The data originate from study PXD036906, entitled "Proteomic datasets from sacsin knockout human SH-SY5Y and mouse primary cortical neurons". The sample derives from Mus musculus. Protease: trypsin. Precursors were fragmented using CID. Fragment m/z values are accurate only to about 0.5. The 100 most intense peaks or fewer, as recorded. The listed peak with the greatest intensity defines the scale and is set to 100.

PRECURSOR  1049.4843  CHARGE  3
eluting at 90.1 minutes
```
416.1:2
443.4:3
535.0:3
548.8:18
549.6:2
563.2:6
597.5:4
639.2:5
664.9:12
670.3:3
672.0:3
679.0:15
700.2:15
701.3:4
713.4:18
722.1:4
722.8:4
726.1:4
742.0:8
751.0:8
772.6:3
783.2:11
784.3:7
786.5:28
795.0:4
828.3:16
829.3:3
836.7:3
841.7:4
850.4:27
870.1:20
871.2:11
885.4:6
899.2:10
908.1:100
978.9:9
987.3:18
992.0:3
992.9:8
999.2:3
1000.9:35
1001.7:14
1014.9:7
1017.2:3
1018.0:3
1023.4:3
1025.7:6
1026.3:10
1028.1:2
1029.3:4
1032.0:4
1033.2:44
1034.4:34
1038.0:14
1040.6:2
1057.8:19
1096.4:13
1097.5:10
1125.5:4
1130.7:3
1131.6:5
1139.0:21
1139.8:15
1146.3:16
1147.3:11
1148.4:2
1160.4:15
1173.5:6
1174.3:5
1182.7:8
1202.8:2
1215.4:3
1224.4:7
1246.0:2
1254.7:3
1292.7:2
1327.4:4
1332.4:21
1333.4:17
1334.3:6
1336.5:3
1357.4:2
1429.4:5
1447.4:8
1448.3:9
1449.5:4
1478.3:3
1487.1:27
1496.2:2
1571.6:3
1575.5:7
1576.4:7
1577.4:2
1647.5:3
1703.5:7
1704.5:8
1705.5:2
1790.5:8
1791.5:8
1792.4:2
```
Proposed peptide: (tmt)-WFHQGPNPYSGAQDWIYSGSYWDR 0.99
Formula: C145[13C]4H193N36[15N]O40 | Calculated monoisotopic mass: 3145.4310 Da | Share of listed intensity explained: 70% | Bonds covered: 18 of 23 | Source protein: Oxysterol-binding protein-related protein 1 (Osbpl1a, Q91XL9) | Location: 918-941 | Residues whose order the peaks leave open: P6-N7, P8-Y9, G11-A12, Y21-D23
Assigned peaks:
416.1 b1
548.8 b7²⁺
563.2 b2
639.2 y4
679.0 b9²⁺
700.2 b3
701.3 b3 M+1
726.1 y5
783.2 y6
784.3 y6 M+1
786.5 b12²⁺
828.3 b4
829.3 b4 M+1
850.4 b13²⁺
870.1 y7
871.2 y7 M+1
885.4 b5
899.2 b14-H2O²⁺ or b14-NH3²⁺
908.1 b14²⁺
1000.9 b15²⁺
1026.3 y17²⁺
1033.2 y8
1034.4 y8 M+1
1057.8 b16²⁺
1096.4 b7
1097.5 b7 M+1
1131.6 y19²⁺
1139.0 b17²⁺
1146.3 y9
1147.3 y9 M+1
1160.4 y20²⁺
1292.7 y22²⁺
1332.4 y10
1333.4 y10 M+1
1447.4 y11
1448.3 y11 M+1
1487.1 b23²⁺
1571.6 b12
1575.5 y12
1576.4 y12 M+1
1703.5 y14
1704.5 y14 M+1
1790.5 y15
1791.5 y15 M+1